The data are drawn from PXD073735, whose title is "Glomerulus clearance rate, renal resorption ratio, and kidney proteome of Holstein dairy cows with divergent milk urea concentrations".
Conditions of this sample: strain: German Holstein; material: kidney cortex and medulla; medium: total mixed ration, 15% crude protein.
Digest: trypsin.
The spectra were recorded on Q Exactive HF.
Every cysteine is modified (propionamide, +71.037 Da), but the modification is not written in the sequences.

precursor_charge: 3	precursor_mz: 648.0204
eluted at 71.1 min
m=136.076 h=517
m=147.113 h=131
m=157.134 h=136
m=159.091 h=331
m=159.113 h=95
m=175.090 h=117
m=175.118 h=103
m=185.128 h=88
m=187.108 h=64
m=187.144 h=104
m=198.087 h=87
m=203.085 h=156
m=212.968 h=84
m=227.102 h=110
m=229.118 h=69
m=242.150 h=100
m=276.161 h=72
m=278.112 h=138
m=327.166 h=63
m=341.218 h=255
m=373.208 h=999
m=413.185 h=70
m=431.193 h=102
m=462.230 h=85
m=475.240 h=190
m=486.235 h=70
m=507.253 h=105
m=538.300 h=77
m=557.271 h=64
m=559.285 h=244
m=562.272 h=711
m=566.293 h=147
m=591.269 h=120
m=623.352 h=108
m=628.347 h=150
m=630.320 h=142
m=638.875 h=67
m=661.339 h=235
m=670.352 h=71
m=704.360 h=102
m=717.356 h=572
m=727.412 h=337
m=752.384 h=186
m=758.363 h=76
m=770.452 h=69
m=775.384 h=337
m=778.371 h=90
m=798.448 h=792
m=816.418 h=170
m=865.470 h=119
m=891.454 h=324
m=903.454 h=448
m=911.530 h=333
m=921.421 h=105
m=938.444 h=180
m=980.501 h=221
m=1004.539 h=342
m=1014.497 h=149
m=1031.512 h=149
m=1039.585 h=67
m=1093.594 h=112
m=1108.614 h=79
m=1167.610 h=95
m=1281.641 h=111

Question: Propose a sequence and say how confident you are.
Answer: KLAEWVAIQSVSAWPEK
Confidence in the match: 99%
Competing matches: none in contention

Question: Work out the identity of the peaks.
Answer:
- y1, 147.113
- y3, 373.208
- y3²⁺, 187.108
- y4, 559.285
- y5, 630.320
- y6, 717.356
- y7, 816.418
- y8, 903.454
- y9, 1031.512
- b5, 628.347
- b6, 727.412
- b7, 798.448
- b8, 911.530
- b9, 1039.585
- y9-NH3, 1014.497
- y9-H2O²⁺, 507.253
- b10-H2O, 1108.614
- a7, 770.452
- int. LA-CO, 157.134
- int. LA, 185.128
- int. PE, 227.102
- int. IQ, 242.150
- int. AEWV, 486.235
- imm W, 159.091
Another precursor seems to contribute: LDSLHPDLIYNVSWNR [z=3] - y1 175.118, b2 229.118, y3 475.240, y4 562.272, b5 566.293, y5 661.339, y6 775.384, b7 778.371, b8 891.454, y7 938.444, b9 1004.539, b11 1281.641